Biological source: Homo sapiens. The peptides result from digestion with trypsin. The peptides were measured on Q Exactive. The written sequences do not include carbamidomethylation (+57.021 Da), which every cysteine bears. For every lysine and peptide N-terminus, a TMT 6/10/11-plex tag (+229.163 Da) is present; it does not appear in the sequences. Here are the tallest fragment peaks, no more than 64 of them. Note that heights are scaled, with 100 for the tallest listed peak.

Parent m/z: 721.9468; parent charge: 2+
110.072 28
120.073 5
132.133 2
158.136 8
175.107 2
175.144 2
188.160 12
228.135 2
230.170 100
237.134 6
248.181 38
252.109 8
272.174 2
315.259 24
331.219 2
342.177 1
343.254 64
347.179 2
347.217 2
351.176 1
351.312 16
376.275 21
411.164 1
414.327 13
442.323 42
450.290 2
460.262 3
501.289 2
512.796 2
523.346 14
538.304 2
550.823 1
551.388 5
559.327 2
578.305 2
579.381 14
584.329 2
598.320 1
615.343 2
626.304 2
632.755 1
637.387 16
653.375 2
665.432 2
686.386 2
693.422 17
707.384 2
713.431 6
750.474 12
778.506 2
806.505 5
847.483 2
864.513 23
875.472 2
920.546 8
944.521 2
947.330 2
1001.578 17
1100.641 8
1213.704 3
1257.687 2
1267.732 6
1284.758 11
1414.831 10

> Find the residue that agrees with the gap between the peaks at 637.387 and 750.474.
A gap of 113.087 fits leucine or isoleucine (L/I), residue mass 113.084.

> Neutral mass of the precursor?
In daltons, 1441.879, from (m/z − 1.00728) × 2.

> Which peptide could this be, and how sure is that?
LVHNLNFK
Match confidence: firm

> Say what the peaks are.
376.28 [y1] | 523.35 [y2] | 637.39 [y3] | 750.47 [y4] | 864.51 [y5] | 1001.58 [y6] | 501.29 [y6^2] | 1100.64 [y7] | 550.82 [y7^2] | 343.25 [b1] | 442.32 [b2] | 579.38 [b3] | 693.42 [b4] | 347.22 [b4^2] | 806.51 [b5] | 920.55 [b6] | 847.48 [y5-NH3] | 315.26 [a1] | 414.33 [a2] | 551.39 [a3] | 665.43 [a4] | 713.43 [parent-NH3^2] | 228.14 [int NL] | 237.13 [int VH] | 252.11 [int HN] | 342.18 [int NLN] | 351.18 [int VHN] | 110.07 [immonium H] | 230.17 [tag ion]

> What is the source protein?
N-sulphoglucosamine sulphohydrolase (SGSH, P51688), residues 386 to 393.

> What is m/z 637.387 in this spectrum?
m/z 637.387 is due to y3, that is, the last 3 residues (NFK), charge 1+.

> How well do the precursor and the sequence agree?
The calculated m/z comes out at 721.9478, for an error of -1.4 ppm.